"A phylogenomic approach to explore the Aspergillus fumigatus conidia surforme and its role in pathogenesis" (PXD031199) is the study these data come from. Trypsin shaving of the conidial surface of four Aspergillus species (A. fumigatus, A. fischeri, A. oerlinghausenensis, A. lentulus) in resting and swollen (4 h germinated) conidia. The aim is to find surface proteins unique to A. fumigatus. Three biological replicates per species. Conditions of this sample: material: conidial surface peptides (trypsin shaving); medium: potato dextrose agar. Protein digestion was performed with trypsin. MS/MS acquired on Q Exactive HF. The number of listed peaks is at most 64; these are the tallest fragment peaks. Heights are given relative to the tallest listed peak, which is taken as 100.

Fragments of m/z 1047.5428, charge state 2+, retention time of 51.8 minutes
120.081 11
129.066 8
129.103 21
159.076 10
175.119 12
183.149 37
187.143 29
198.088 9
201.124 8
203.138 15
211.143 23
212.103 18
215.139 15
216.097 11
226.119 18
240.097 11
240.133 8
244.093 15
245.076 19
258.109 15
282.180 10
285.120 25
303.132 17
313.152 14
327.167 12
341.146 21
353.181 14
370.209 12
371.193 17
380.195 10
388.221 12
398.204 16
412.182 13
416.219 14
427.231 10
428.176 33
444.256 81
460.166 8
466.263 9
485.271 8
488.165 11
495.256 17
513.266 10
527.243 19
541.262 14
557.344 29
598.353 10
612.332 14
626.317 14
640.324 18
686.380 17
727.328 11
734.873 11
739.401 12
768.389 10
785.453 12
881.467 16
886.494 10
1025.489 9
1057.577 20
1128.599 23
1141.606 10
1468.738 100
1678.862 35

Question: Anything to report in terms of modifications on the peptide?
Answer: No.

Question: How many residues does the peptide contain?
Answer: Length: 21 residues.

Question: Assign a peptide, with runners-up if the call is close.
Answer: ASGSLPIPNEAGNTVEIPATR
Confidence in the match: 0.99

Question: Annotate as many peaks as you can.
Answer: 1468.738 y14, 444.256 y4, 183.149 internal-LP-CO, 1678.862 y16, 557.344 y5, 285.120 b4-H2O, 211.143 internal-LP, 1128.599 y11, 341.146 internal-PNE, 1057.577 y10, 212.103 internal-PN, 303.132 b4, 495.256 b6-H2O, 686.380 y6, 398.204 b5-H2O, 244.093 internal-NE, 258.109 internal-EAG, 416.219 b5, 412.182 internal-PNEA, 175.119 y1, 785.453 y7, 388.221 a5, 240.097 internal-EAG-H2O, 216.097 b3, 734.873 y14++, 427.231 y4-NH3, 886.494 y8, 513.266 b6, 282.180 internal-IPA, 159.076 b2, 198.088 b3-H2O, 485.271 a6, 129.066 internal-AG, 201.124 internal-SL

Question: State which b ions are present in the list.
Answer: b2, b3, b4, b5 and b6.